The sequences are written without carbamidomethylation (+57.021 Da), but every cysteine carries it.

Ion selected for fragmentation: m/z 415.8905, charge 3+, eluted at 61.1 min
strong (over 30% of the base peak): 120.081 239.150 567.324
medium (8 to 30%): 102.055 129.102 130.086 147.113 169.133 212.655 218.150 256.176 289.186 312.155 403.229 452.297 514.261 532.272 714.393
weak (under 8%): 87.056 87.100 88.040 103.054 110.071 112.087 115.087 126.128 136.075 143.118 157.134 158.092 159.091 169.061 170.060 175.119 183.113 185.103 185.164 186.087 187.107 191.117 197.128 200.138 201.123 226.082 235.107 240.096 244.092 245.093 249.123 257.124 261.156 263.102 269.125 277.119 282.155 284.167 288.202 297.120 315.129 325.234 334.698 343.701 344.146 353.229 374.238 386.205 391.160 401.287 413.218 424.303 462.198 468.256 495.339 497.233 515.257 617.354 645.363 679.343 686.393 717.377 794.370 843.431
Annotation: y1 = 147.113; y2 = 218.150; y3 = 289.186; y4 = 403.229; y5 = 532.272; y6 = 679.343; y7 = 794.370; b2 = 256.176; b3 = 353.229; b4 = 452.297; b5 = 567.324; b5²⁺ = 284.167; b6 = 714.393; b7 = 843.431; y1-H2O = 129.102; y1-NH3 = 130.086; y2-H2O = 200.138; y2-NH3 = 201.123; y4-NH3 = 386.205; y5-H2O = 514.261; b2-NH3 = 239.150; b2-NH3²⁺ = 120.081; b7-H2O²⁺ = 413.218; a3 = 325.234; a4 = 424.303; a6 = 686.393; int(NA-CO) = 158.092; int(PV-CO) = 169.133; int(NA) = 186.087; int(PV) = 197.128; int(EN-H2O) = 226.082; int(DF-CO) = 235.107; int(EN) = 244.092; int(FE-CO) = 249.123; int(NAA) = 257.124; int(DF) = 263.102; int(FE) = 277.119; int(ENA-H2O) = 297.120; int(PVD) = 312.155; int(ENA) = 315.129; int(FEN) = 391.160; int(FENA) = 462.198; int(RPVD) = 468.256; Imm-N = 87.056; Imm-D = 88.040; Imm-E = 102.055; Imm-R-NH3 = 112.087
First choice: VRPVDFENAAK
Confidence in the match: very high
Modifications: none | Formula: C55H88N16O17 | Mass error: -1.3 ppm | Intensity explained: 83% | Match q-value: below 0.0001 | Stretches of unproven order: V1-R2

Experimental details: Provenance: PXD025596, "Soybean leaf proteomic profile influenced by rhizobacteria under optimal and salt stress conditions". Derived from Glycine max. Sample conditions: material: leaf; setting: growth chamber, vermiculite; time: 28 days after planting. Proteolysis: trypsin. The mass spectrometer was Q Exactive HF.